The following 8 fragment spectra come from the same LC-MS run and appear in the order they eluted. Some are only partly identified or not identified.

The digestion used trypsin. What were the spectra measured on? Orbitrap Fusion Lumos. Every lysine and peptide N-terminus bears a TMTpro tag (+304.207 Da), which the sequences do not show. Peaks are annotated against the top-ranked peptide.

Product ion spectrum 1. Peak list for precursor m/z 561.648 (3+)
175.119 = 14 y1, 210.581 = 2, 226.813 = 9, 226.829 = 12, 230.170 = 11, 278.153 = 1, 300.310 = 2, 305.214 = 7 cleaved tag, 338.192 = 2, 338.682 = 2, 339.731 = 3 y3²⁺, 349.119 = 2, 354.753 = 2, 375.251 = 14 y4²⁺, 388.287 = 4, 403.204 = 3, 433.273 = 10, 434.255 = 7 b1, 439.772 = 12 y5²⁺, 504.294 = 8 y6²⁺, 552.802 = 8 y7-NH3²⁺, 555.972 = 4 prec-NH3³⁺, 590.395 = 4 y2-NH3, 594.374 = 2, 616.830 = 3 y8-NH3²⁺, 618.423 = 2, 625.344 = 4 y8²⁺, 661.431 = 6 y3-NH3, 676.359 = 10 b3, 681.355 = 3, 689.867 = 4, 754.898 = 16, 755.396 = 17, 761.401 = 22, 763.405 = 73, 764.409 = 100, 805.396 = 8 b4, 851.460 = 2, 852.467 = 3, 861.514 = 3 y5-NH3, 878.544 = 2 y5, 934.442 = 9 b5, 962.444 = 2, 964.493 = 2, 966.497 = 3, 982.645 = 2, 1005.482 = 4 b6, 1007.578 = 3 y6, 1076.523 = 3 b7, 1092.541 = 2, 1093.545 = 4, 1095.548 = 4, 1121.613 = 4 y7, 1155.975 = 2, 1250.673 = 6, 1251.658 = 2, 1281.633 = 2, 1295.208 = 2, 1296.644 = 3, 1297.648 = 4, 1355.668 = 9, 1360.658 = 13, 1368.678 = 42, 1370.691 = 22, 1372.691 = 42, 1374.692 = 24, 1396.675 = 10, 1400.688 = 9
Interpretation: Q(deam)QNEEAAKR (60%) or QQN(deam)EEAAKR (25%) or QQ(deam)NEEAAKR (15%)
Too few site-determining ions to place the modification firmly.

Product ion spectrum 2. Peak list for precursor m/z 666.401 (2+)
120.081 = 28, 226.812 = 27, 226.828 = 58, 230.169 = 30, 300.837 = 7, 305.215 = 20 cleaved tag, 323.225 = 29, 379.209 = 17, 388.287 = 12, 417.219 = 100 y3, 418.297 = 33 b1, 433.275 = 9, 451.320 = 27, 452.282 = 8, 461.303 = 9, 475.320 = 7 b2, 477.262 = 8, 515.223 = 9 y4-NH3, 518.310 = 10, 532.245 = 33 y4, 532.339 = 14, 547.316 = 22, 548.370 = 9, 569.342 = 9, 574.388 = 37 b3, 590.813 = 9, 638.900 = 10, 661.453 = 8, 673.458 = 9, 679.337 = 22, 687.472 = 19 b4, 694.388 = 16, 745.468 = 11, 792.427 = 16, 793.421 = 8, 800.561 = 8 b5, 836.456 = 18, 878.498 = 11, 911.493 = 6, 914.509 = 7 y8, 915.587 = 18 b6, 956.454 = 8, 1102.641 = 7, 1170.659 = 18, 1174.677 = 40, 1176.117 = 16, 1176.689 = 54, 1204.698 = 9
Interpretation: LGVLLN(deam)NQR (99%)

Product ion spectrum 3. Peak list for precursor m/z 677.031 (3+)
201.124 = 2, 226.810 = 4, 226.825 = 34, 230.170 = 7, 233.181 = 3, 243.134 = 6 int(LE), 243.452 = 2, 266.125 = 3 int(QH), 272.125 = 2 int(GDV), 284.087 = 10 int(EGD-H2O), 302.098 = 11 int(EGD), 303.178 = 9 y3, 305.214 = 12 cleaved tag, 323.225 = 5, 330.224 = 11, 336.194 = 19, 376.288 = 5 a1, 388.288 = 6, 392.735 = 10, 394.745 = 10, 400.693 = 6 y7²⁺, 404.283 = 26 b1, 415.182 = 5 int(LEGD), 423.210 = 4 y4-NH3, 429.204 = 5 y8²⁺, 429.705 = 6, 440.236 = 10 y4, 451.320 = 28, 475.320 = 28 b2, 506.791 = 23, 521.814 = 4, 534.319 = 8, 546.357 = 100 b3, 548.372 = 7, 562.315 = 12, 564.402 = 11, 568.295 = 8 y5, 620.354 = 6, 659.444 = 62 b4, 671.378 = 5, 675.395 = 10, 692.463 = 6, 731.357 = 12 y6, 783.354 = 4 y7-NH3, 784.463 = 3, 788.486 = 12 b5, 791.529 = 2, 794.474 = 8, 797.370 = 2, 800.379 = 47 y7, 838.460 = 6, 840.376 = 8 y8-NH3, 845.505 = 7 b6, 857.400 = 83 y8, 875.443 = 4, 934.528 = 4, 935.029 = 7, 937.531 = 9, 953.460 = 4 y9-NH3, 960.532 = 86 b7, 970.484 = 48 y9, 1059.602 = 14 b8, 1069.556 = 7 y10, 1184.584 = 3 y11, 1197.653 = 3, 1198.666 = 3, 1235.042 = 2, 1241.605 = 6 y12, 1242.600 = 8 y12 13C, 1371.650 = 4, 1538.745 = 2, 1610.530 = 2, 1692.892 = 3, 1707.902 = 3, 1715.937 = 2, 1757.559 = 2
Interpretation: VAALEGDVLGS(-h2o)YQHGAR (90%)

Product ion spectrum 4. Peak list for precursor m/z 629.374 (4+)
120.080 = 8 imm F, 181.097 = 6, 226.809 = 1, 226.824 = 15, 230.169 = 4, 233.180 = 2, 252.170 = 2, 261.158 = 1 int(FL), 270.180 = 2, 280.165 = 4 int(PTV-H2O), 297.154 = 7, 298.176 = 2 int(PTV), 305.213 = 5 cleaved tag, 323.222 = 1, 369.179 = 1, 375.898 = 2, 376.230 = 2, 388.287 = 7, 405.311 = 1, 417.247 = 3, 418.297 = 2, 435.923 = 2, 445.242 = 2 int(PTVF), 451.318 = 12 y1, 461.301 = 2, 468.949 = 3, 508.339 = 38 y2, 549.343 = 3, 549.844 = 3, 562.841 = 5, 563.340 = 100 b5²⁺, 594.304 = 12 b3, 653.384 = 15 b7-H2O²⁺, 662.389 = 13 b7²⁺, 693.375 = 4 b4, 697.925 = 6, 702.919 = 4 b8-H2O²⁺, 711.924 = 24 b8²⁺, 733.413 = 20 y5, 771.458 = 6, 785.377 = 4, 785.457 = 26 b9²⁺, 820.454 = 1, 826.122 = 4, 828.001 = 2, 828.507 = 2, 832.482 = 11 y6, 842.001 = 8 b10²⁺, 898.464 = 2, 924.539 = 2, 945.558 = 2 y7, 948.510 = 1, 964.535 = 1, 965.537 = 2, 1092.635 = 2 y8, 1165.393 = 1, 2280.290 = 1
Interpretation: SSDVKPTVFLVD(-h2o)GAGK (85%)

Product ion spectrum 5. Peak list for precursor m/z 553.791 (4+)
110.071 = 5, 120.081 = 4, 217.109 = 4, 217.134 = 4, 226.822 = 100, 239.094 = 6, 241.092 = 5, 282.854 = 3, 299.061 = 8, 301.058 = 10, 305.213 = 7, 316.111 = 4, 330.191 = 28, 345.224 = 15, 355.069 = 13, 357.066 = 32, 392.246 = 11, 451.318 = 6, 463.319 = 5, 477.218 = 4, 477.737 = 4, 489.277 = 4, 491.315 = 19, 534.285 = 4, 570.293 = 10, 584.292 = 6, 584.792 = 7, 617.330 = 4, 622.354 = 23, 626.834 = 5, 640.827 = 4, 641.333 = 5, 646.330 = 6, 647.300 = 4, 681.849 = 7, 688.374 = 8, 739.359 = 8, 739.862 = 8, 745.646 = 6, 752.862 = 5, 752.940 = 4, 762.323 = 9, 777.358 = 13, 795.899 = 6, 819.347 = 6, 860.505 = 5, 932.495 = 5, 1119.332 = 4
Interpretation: no peptide assigned

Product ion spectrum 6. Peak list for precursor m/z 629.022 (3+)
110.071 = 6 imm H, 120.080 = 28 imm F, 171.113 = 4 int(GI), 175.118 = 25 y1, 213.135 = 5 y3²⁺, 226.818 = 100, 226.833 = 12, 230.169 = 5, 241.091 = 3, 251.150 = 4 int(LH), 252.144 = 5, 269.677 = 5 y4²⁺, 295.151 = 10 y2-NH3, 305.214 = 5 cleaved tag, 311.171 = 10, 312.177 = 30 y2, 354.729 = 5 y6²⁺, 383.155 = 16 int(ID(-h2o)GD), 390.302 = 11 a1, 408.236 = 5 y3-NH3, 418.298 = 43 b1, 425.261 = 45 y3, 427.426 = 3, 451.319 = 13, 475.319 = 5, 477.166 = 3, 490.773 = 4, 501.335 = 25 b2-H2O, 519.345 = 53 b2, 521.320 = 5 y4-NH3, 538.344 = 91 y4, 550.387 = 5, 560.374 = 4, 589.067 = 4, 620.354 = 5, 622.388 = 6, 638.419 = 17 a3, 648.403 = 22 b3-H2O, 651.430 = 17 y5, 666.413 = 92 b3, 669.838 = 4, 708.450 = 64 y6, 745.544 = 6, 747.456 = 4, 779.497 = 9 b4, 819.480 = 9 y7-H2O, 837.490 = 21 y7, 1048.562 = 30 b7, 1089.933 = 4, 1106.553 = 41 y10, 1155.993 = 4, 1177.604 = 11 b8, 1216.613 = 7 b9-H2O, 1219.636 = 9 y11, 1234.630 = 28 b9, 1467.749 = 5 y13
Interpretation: ITFID(-h2o)GDEGILLHR (45%) or ITFIDGD(-h2o)EGILLHR (45%)
Too few site-determining ions to place the modification firmly.

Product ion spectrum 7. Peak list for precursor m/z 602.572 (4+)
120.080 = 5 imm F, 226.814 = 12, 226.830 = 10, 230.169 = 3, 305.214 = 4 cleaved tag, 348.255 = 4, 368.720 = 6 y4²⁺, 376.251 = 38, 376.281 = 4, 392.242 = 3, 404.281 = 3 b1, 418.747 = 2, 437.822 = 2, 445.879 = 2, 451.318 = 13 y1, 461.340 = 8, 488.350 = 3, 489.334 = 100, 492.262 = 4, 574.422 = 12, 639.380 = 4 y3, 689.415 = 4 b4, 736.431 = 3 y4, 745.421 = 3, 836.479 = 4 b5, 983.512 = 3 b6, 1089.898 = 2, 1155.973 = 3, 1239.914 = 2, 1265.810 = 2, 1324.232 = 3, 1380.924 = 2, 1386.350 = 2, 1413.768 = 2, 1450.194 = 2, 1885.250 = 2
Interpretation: VIN(deam)GFM(ox)IQGGGFEPGMK (85%)

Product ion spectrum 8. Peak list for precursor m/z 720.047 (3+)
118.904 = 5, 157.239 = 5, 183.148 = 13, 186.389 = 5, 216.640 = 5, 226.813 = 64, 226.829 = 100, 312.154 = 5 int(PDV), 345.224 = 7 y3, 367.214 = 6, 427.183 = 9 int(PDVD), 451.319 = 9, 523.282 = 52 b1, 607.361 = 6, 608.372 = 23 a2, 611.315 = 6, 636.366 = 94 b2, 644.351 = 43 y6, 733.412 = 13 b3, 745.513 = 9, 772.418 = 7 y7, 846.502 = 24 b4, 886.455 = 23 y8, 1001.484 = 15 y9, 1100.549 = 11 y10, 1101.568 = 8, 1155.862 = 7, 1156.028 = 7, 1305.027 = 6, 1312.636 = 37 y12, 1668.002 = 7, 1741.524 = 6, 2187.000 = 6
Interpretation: W(diox)IPIPDVDNQPAMGLR (90%)